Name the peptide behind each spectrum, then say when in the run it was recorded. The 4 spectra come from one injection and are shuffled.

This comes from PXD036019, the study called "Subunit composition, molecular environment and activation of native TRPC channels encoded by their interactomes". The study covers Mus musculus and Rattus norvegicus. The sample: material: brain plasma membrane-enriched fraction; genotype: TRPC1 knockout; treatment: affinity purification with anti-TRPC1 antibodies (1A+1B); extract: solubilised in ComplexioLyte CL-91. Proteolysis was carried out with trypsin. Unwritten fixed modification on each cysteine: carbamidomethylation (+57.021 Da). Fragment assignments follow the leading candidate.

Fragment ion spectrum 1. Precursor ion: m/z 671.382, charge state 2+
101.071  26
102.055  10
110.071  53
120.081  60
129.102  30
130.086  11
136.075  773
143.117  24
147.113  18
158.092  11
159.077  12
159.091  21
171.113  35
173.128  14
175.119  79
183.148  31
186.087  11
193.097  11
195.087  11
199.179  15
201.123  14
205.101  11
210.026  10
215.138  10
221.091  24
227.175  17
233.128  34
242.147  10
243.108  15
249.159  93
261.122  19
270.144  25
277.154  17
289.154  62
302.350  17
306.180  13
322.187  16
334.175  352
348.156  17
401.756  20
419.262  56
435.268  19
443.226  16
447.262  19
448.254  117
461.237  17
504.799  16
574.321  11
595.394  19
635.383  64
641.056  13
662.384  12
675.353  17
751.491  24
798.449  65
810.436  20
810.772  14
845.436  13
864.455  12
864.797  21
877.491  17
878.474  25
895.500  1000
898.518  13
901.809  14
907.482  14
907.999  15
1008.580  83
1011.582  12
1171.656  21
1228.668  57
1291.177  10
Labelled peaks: 120.08 [Imm-F], 136.08 [Imm-Y], 143.12 [a2+], 158.09 [y1-NH3+], 171.11 [b2+], 173.13 [internal SL-CO], 175.12 [y1+], 193.10 [internal GY-CO], 199.18 [internal LL-CO], 201.12 [internal SL], 221.09 [internal GY], 227.18 [internal LL], 233.13 [internal PY-CO], 249.16 [internal YL-CO], 261.12 [internal PY], 277.15 [internal YL], 306.18 [a3+], 322.19 [y2+], 334.18 [b3+], 348.16 [internal PYS], 419.26 [a4+], 435.27 [y3+], 447.26 [b4+], 448.25 [y7++], 461.24 [internal LPYS], 504.80 [y8++], 574.32 [internal PYSLL], 635.38 [y5+], 798.45 [y6+], 877.49 [y7-H2O+], 878.47 [y7-NH3+], 895.50 [y7+], 907.48 [b8+], 1008.58 [y8+], 1171.66 [y9+], 1228.67 [y10+]
What it could be: {"LGYLPYSLLFR": "99%"}
Recorded at 77.2 min

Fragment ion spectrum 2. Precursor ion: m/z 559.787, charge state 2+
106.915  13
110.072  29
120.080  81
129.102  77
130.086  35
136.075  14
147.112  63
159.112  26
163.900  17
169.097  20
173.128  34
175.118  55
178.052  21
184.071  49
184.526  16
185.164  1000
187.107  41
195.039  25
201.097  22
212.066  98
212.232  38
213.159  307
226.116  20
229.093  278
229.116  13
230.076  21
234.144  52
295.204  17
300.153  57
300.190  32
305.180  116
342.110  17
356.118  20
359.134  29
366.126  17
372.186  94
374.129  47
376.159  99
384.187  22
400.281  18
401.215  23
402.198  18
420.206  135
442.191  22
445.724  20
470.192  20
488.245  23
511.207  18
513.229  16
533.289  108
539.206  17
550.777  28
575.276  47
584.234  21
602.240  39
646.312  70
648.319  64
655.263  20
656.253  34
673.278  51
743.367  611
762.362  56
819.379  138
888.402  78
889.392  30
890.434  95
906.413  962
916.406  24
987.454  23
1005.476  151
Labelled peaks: 129.10 [y1-H2O+], 130.09 [y1-NH3+], 147.11 [y1+], 159.11 [internal VS-CO], 169.10 [internal VS-H2O], 185.16 [a2+], 187.11 [internal VS], 213.16 [b2+], 229.12 [internal DL], 230.08 [internal ND], 234.14 [y2+], 300.15 [internal LDA], 300.19 [b3+], 305.18 [y3+], 374.13 [internal SGND], 402.20 [y4-H2O+], 420.21 [y4+], 533.29 [y5+], 550.78 [precursor-H2O++], 648.32 [y6+], 762.36 [y7+], 819.38 [y8+], 888.40 [y9-H2O+], 889.39 [y9-NH3+], 906.41 [y9+], 1005.48 [y10+]
What it could be: {"IVSGNDLDASK": "99%"}
Probably co-isolated: NNFPASSPER/2 at m/z 559.76, with 175.12 [y1+], 229.09 [b2+], 376.16 [b3+], 401.22 [y3+], 488.25 [y4+], 575.28 [y5+], 646.31 [y6+], 743.37 [y7+], 890.43 [y8+]
Recorded at 30.0 min

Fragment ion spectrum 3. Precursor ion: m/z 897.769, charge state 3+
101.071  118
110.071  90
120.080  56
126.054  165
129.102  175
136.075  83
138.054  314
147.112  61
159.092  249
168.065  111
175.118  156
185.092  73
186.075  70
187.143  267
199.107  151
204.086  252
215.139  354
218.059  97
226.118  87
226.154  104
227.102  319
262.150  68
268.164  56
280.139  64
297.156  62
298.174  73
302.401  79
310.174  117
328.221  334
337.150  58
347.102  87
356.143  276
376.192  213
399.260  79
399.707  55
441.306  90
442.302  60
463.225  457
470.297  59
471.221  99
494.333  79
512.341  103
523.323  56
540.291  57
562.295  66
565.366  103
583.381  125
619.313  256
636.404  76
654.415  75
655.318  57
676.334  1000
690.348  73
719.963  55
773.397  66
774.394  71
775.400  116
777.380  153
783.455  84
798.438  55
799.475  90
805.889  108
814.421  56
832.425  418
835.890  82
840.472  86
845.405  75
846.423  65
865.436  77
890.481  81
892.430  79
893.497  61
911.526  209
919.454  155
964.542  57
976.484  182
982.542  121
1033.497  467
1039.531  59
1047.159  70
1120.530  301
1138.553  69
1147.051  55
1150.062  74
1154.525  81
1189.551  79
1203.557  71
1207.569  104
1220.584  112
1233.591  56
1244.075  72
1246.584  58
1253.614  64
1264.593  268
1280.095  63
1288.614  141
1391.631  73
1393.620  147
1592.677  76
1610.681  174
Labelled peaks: 175.12 [y1+], 187.14 [a2+], 215.14 [b2+], 218.06 [internal GC], 262.15 [y2+], 328.22 [b3+], 347.10 [internal GCE], 376.19 [y4+], 441.31 [b4+], 463.23 [y5+], 494.33 [b5-H2O+], 512.34 [b5+], 562.30 [y6+], 565.37 [b6-H2O+], 583.38 [b6+], 619.31 [y7+], 636.40 [b7-H2O+], 654.42 [b7+], 676.33 [y8+], 775.40 [y9+], 783.46 [b8+], 814.42 [y10-H2O+], 832.43 [y10+], 840.47 [b9+], 893.50 [b10-H2O+], 911.53 [b10+], 919.45 [y11+], 964.54 [b11-H2O+], 976.48 [y12+], 982.54 [b11+], 1033.50 [y13+], 1120.53 [y14+], 1189.55 [y15-H2O+], 1207.57 [y15+], 1246.58 [y16-H2O+], 1264.59 [y16+], 1393.62 [y17+], 1592.68 [y19-H2O+], 1610.68 [y19+]
What it could be: {"TLLLAAAEGAAVGCEGSSGGSGVGGVSGGSR": "99%"}
Recorded at 62.7 min

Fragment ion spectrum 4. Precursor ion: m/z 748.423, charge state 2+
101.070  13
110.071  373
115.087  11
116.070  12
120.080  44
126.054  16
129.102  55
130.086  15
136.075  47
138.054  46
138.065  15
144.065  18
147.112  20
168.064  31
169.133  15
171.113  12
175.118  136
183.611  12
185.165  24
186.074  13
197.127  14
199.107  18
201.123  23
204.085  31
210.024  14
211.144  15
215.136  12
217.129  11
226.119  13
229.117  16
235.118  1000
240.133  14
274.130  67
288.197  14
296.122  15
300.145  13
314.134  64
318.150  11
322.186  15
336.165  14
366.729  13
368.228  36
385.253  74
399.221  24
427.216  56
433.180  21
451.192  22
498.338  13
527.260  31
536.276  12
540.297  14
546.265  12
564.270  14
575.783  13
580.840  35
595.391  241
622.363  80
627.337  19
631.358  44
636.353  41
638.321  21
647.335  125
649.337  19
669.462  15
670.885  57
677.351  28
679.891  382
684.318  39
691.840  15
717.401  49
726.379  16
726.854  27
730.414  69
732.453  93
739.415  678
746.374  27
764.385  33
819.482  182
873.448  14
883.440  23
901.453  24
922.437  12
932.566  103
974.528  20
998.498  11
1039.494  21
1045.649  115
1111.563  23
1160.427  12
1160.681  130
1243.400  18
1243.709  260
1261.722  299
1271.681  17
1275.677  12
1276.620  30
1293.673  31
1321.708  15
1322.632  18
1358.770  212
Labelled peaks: 110.07 [Imm-H], 171.11 [internal PT-CO], 175.12 [y1+], 199.11 [internal PT], 201.12 [internal LS], 211.14 [internal PL], 229.12 [internal DL], 235.12 [b2+], 288.20 [y2+], 296.12 [internal PTD-H2O], 314.13 [internal PTD], 318.15 [b3-H2O+], 336.17 [b3+], 366.73 [y6++], 368.23 [y3-NH3+], 385.25 [y3+], 427.22 [internal PTDL], 433.18 [b4-H2O+], 451.19 [b4+], 498.34 [y4+], 536.28 [a5+], 540.30 [internal PTDLL], 546.27 [b5-H2O+], 564.27 [b5+], 580.84 [y10++], 595.39 [y5+], 622.36 [y11-H2O++], 627.34 [internal PTDLLS], 631.36 [y11++], 670.89 [y12-H2O++], 677.35 [b6+], 679.89 [y12++], 732.45 [y6+], 739.42 [precursor-H2O++], 746.37 [b7-H2O+], 764.39 [b7+], 819.48 [y7+], 873.45 [a8+], 883.44 [b8-H2O+], 901.45 [b8+], 932.57 [y8+], 998.50 [b9+], 1045.65 [y9+], 1160.68 [y10+], 1243.71 [y11-H2O+], 1261.72 [y11+], 1321.71 [b12+], 1358.77 [y12+]
What it could be: {"HPTDLLSHPLPLR": "99%"}
Recorded at 52.3 min